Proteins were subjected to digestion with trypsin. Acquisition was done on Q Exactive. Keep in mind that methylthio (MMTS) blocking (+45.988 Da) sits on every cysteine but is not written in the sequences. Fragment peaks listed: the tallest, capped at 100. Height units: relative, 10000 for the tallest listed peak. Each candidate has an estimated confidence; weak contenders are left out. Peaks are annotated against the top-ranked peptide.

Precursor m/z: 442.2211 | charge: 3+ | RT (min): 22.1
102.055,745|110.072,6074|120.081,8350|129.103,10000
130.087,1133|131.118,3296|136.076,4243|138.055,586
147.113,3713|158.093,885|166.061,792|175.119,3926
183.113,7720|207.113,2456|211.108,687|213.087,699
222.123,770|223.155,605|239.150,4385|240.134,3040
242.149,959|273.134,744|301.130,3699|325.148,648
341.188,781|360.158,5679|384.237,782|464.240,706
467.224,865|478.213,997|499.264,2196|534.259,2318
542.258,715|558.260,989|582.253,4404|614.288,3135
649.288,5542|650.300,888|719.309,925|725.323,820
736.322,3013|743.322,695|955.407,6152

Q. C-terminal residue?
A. Lysine, K.

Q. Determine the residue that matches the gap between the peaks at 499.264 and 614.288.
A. It works out to 115.024, which fits asparagine (N) with deamidation (residue mass 115.027).

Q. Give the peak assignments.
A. 147.113 y1 +K, 341.188 y3 +HG, 499.264 y5 +GT, 614.288 y6 +N(deam), 743.322 y7 +E, 955.407 y9 +PD, 478.213 y9++, 542.258 y10++ +K, 242.149 b2 +LQ, 129.103 y1-H2O, 130.087 y1-NH3, 725.323 y7-H2O, 102.055 imm(E), 110.072 imm(H)

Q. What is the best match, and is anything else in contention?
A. LQKPDEN(deam)GTHGK
Chance of being right: 0.99

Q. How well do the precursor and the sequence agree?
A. The error is -0.3 ppm, given a calculated m/z of 442.2212.

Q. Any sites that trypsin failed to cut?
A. None present.

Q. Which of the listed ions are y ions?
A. y1, y3, y5, y6, y7, y9 and y10.